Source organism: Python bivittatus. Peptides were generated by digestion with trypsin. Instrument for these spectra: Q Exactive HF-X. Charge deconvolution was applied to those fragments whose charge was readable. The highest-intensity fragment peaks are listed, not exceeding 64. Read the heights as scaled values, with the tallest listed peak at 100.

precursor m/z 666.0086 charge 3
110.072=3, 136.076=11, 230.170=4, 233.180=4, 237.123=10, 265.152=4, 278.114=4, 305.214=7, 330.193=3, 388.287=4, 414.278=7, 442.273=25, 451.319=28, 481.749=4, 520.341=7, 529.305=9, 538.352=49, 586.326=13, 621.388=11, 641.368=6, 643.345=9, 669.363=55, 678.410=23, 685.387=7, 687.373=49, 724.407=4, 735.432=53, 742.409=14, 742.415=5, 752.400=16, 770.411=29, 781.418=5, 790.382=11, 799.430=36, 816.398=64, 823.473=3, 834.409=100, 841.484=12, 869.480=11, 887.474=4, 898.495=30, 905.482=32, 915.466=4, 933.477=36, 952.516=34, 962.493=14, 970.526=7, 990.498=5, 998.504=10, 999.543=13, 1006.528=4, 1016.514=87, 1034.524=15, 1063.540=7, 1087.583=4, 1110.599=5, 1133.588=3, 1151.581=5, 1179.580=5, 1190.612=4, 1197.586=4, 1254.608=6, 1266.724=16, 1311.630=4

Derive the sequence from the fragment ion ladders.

A neutral mass of 1995.004 Da follows from the precursor at m/z 666.0086 with charge 3+.

The y series goes from the C-terminus, and its starting value is water plus a proton (19.018):
y1 451.319: +432.301 = K(+304.21)
y2 538.352: +87.033 = S
y3 685.387: +147.035 = M(+15.99)
y4 742.409: +57.022 = G
y5 799.430: +57.021 = G
y6 962.493: +163.063 = Y
y7 1063.540: +101.047 = T
Delta (MH+ - last y): 932.47 = unidentified residues

From a start of one proton (1.007), the b ions read from the N-terminal end:
b1 442.273: +441.266 = H with the terminal +304.21
b2 529.305: +87.032 = S
b3 586.326: +57.021 = G
b4 687.373: +101.047 = T
b5 834.409: +147.036 = M(+15.99)
b6 933.477: +99.068 = V
b7 1034.524: +101.047 = T
b8 1197.586: +163.062 = Y
b9 1254.608: +57.022 = G
b10 1311.630: +57.022 = G
From the last b ion to the whole peptide (MH+, less water): 666.37 = unidentified residues

For the matched peptide, (+304.21)-HSGTM(+15.99)VTYGGM(+15.99)SK(+304.21), the calculated mass is 1995.005 Da.

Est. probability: 99%
Annotated peaks: Imm-H 110.072, Imm-Y 136.076, internal-YGG 278.114, whole tag 305.214, a1 414.278, b1 442.273, y1 451.319, y6++ 481.749, y2-H2O 520.341, b2 529.305, y2 538.352, b3 586.326, y3-CH4SO 621.388, b4-H2O 669.363, y4-CH4SO 678.410, y3 685.387, b4 687.373, y5-CH4SO 735.432, y4 742.409, b5-CH4SO 770.411, y5-H2O 781.418, y5 799.430, b5-H2O 816.398, b5 834.409, b6-CH4SO 869.480, y6-CH4SO 898.495, a6 905.482, b6-H2O 915.466, b6 933.477, y6 962.493, b7-CH4SO 970.526, precursor++ 998.504, y7-CH4SO 999.543, a7 1006.528, b7-H2O 1016.514, b7 1034.524, y7 1063.540, b8-CH4SO 1133.588, b8-H2O 1179.580, b9-CH4SO 1190.612, b8 1197.586, b9 1254.608, b10 1311.630